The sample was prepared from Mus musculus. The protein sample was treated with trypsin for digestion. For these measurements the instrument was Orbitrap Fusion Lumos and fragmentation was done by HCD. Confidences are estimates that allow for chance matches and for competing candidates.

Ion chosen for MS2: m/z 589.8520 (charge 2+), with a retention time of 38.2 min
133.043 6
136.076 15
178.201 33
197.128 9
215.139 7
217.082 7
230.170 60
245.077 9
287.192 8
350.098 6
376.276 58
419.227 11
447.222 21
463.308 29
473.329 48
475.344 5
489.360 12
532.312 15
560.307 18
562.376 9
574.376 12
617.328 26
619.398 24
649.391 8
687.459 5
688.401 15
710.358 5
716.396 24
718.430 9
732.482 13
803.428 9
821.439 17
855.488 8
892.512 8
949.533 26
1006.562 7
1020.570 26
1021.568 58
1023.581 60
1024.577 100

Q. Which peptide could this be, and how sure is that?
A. [TMT6plex]-GC[Carbamidomethyl]LGVSK[TMT6plex]
Match confidence: very high, 99%

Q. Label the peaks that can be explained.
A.
m/z 230.170: cleaved tag
m/z 376.276: y1
m/z 463.308: y2
m/z 617.328: b4
m/z 716.396: b5
m/z 619.398: y4
m/z 447.222: b2
m/z 560.307: b3
m/z 688.401: a5
m/z 532.312: a3
m/z 732.482: y5
m/z 419.227: a2
m/z 803.428: b6
m/z 562.376: y3
m/z 287.192: b1
m/z 892.512: y6
m/z 133.043: immonium C(cam)

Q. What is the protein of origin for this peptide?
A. SPARC-related modular calcium-binding protein 1 (Smoc1, Q8BLY1), residues 433 to 439.

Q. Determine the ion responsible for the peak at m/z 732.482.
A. The ion y5 accounts for m/z 732.482: the last 5 residues (LGVSK), charge 1+.